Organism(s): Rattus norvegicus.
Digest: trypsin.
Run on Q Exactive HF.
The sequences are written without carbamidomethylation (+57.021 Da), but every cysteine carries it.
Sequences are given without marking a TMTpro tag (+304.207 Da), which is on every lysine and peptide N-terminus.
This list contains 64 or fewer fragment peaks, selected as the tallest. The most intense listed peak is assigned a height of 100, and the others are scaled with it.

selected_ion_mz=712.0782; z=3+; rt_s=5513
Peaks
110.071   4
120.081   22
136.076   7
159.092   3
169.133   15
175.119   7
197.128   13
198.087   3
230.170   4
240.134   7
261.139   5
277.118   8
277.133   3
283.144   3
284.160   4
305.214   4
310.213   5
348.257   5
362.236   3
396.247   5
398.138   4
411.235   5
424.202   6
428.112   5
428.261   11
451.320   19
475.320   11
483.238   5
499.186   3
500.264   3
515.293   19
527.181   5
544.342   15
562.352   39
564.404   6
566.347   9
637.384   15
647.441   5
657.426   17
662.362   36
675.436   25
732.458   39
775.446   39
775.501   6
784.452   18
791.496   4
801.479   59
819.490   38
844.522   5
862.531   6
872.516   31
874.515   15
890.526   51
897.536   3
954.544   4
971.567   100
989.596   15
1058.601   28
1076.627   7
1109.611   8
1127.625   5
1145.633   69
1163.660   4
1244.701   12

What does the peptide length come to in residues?
19 amino acid residues.

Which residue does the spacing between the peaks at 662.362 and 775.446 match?
Measured gap 113.084 versus residue mass 113.084: a match to leucine or isoleucine (L/I).

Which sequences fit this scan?
GLSLGSAVSSPVLFSPVGR, probability 99%

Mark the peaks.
[(971.567, "y9"), (1145.633, "y11"), (801.479, "b6-H2O"), (890.526, "b7"), (562.352, "b3"), (732.458, "b5"), (775.446, "y7"), (819.490, "b6"), (662.362, "y6"), (872.516, "b7-H2O"), (1058.601, "y10"), (675.436, "b4"), (120.081, "immonium F"), (515.293, "y5"), (657.426, "b4-H2O"), (874.515, "y8"), (169.133, "internal PV-CO"), (544.342, "b3-H2O"), (989.596, "b8"), (197.128, "internal PV"), (1244.701, "y12"), (428.261, "y4"), (475.320, "b2"), (175.119, "y1"), (1076.627, "b9"), (862.531, "a7"), (310.213, "internal PVL"), (411.235, "y4-NH3"), (1127.625, "y11-H2O"), (647.441, "a4"), (305.214, "intact tag"), (284.160, "internal SPV"), (791.496, "a6"), (954.544, "y9-NH3"), (1163.660, "b10"), (362.236, "b1")]

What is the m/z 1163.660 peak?
The ion at m/z 1163.660 is b10, corresponding to the first 10 residues (GLSLGSAVSS), charge 1+.

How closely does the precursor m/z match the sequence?
+0.4 ppm, based on a calculated m/z of 712.0779.